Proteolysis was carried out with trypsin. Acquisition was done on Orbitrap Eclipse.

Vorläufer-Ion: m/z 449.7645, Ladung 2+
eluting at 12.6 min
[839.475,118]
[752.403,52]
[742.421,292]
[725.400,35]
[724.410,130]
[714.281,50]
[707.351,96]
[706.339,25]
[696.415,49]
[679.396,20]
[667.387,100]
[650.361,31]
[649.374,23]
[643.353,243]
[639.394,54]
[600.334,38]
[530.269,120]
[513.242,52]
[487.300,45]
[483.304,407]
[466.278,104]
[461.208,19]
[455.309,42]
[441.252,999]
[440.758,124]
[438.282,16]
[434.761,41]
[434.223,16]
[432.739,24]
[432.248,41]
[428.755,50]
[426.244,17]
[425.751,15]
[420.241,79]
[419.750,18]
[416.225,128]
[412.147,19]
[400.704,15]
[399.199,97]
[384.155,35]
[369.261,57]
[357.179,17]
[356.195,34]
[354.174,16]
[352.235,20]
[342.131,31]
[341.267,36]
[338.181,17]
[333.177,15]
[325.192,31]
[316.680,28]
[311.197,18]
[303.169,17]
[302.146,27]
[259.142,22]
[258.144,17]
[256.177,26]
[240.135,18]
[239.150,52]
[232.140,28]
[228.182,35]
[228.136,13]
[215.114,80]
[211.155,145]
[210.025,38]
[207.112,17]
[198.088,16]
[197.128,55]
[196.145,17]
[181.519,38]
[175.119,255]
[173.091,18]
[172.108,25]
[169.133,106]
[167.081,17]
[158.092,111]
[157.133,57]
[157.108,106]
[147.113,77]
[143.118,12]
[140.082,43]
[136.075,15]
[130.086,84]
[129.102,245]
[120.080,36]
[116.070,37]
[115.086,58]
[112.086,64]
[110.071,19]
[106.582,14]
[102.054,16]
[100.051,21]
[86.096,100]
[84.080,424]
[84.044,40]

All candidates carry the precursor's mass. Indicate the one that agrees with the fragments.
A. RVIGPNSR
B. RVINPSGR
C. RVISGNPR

Answer B: RVINPSGR. In terms of matched b and y ions, the counts are 7 for A, 11 for B and 7 for C.

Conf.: near certain, 99%
Peaks accounted for: 175.119 y1 +R, 232.140 y2 +G, 416.225 y4 +PS, 530.269 y5 +N, 643.353 y6 +I, 742.421 y7 +V, 256.177 b2 +RV, 369.261 b3 +I, 483.304 b4 +N, 667.387 b6 +PS, 724.410 b7 +G, 157.108 y1-H2O, 158.092 y1-NH3, 215.114 y2-NH3, 302.146 y3-NH3, 399.199 y4-NH3, 513.242 y5-NH3, 725.400 y7-NH3, 239.150 b2-NH3, 352.235 b3-NH3, 466.278 b4-NH3, 649.374 b6-H2O, 650.361 b6-NH3, 325.192 b6-H2O(2+), 228.182 a2, 341.267 a3, 455.309 a4, 639.394 a6, 696.415 a7, 440.758 precursor-H2O(2+), 441.252 precursor-NH3(2+), 228.136 internal IN, 86.096 imm. L/I, 112.086 imm. R-NH3